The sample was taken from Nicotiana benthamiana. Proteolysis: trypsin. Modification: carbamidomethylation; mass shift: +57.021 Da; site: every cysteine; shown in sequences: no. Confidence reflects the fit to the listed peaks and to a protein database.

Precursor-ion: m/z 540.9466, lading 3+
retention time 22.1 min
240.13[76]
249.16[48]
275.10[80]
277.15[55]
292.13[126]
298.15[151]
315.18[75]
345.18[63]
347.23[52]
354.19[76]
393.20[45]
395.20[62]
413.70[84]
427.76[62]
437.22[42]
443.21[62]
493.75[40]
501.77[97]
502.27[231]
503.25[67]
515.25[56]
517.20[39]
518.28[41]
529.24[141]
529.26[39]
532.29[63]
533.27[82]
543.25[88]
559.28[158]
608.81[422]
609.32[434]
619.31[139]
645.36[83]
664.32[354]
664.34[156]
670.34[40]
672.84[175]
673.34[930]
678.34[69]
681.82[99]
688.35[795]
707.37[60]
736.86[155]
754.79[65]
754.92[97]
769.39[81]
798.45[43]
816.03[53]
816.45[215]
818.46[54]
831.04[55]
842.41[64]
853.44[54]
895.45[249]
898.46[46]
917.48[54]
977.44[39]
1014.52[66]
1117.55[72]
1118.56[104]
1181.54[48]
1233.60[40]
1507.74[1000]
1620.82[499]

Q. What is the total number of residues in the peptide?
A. The peptide is 13 residues long.

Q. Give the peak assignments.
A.
688.35: y(6)
816.45: y(7)
501.77: y(8)++
1117.55: y(9)
559.28: y(9)++
608.81: y(10)++
672.84: y(11)++
1507.74: y(12)
503.25: y(12)+++
277.15: b(2)
619.31: b(5)
673.34: b(11)++
670.34: y(6)-H2O
664.32: y(11)-NH3++
664.34: b(11)-H2O++
249.16: a(2)
1620.82: parent
292.13: int. YQ
529.24: int. QVDW
609.32: y(10)++ isotope

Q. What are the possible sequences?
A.
1) LYQVDWKPESVEK (prob. 0.99)